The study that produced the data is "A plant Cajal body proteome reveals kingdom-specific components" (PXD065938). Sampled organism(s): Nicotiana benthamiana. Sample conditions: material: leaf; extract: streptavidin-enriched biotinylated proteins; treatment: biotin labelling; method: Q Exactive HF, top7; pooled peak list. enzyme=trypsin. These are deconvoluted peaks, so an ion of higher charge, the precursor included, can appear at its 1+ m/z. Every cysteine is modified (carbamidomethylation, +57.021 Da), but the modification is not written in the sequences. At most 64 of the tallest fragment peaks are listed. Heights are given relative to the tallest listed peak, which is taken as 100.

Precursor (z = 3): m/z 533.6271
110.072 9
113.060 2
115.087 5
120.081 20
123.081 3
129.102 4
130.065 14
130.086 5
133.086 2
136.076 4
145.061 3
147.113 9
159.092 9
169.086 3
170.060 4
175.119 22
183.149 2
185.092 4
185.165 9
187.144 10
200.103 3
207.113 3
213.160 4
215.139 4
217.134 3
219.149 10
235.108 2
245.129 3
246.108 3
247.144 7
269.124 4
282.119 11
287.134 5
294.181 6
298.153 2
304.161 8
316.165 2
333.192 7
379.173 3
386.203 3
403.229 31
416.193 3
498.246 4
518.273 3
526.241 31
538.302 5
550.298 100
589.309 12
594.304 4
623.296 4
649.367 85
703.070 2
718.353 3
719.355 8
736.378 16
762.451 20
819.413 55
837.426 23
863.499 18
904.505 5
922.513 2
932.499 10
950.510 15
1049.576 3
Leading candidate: SGHPFPLTIVFVER
How sure: firm, 99%
Mods: none
Theoretical neutral mass: 1597.8617 Da
Precursor error: -1.4 ppm
Bonds covered: 12 of 13
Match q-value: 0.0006
Measured neutral mass: 1597.859 Da
Annotation:
* 110.072 = Imm-H
* 120.081 = Imm-F
* 145.061 = b_2
* 175.119 = y_1
* 185.165 = int(IV-CO)
* 187.144 = int(LT-CO)
* 213.160 = int(IV)
* 215.139 = int(LT)
* 217.134 = int(PF-CO)
* 219.149 = int(VF-CO)
* 245.129 = int(PF)
* 247.144 = int(VF)
* 282.119 = b_3
* 287.134 = y_2-NH3
* 304.161 = y_2
* 379.173 = b_4
* 386.203 = y_3-NH3
* 403.229 = y_3
* 498.246 = a_5
* 526.241 = b_5
* 550.298 = y_4
* 623.296 = b_6
* 649.367 = y_5
* 736.378 = b_7
* 762.451 = y_6
* 819.413 = b_8-H2O
* 837.426 = b_8
* 863.499 = y_7
* 922.513 = a_9
* 932.499 = b_9-H2O
* 950.510 = b_9
* 1049.576 = b_10